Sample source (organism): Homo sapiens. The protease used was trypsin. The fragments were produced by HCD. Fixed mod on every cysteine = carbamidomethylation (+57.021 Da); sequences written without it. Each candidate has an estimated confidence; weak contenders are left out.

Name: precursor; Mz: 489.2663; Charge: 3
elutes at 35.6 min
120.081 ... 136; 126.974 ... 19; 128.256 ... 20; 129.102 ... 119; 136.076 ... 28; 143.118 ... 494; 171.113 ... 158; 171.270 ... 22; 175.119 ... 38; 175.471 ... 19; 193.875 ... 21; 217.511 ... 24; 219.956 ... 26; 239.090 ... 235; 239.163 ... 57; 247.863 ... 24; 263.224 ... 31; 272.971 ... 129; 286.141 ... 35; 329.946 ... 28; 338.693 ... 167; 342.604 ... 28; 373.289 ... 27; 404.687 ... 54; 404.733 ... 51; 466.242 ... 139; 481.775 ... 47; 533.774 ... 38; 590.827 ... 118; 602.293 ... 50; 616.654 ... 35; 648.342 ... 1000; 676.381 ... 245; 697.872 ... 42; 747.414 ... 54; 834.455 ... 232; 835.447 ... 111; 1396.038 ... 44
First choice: AVDAFKSAPLYQR
Probability: 0.99
Modified residues: none
Calculated mass: 1464.7725 Da
Precursor mass error: +3.1 ppm
Explained intensity: 71%
Backbone bonds with an ion: 9 of 12
Organism: Homo sapiens
Neutral mass: 1464.777 Da
Order taken from the database: A4-F5, P9-L10, Y11-Q12
Fragment annotation:
120.081	imm. F
136.076	imm. Y
143.118	a2
171.113	b2
175.119	y1
286.141	b3
338.693	y5 2+
466.242	y3
481.775	y8 2+
590.827	y10 2+
648.342	y11 2+
676.381	y5
697.872	y12 2+
747.414	y6
834.455	y7